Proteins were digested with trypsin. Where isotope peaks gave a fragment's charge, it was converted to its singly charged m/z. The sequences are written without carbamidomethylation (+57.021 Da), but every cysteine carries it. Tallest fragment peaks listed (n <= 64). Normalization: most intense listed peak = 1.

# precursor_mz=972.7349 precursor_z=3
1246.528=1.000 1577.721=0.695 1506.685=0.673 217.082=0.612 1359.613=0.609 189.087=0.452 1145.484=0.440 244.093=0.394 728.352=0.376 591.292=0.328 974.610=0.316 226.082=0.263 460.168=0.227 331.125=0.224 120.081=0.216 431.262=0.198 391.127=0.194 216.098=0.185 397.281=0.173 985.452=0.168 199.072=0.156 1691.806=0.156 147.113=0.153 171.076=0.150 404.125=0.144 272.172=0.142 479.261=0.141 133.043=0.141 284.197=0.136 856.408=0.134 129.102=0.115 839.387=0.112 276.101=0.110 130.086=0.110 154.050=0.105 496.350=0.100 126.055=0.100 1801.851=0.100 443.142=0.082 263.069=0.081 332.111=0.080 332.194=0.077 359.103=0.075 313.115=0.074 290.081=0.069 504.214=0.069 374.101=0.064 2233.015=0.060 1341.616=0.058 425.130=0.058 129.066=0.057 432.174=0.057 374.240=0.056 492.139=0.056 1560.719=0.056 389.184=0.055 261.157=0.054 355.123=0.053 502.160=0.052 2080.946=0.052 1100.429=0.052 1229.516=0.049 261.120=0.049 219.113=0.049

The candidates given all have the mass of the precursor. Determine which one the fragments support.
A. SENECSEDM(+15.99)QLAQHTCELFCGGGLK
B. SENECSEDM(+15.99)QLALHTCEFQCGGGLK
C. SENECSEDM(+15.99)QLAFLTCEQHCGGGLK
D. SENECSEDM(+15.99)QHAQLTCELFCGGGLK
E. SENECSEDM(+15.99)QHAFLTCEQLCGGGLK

Choice C (SENECSEDM(+15.99)QLAFLTCEQHCGGGLK).

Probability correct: 99%
Explained peaks: 120.08 = immonium F, 129.10 = y1-H2O, 130.09 = y1-NH3, 133.04 = immonium C(cam), 147.11 = y1, 189.09 = a2, 199.07 = b2-H2O, 216.10 = EN-CO internal, 217.08 = b2, 219.11 = AF internal, 226.08 = EN-H2O internal, 244.09 = EN internal, 261.16 = FL internal, 263.07 = DM(+15.99) internal, 276.10 = M(+15.99)Q internal, 290.08 = EC internal, 313.12 = b3-H2O, 331.13 = b3, 332.11 = SED internal, 332.19 = LAF internal, 374.24 = y4, 389.18 = M(+15.99)QL internal, 391.13 = DM(+15.99)Q internal, 404.13 = NEC internal, 431.26 = y5, 432.17 = a4, 443.14 = b4-NH3, 460.17 = b4, 492.14 = CSED internal, 504.21 = DM(+15.99)QL internal, 591.29 = y6, 728.35 = y7, 839.39 = y8-NH3, 856.41 = y8, 985.45 = y9, 1145.48 = y10, 1246.53 = y11, 1341.62 = y12-H2O, 1359.61 = y12, 1506.69 = y13, 1577.72 = y14, 1801.85 = y16-NH3, 2233.02 = y20-CH4SO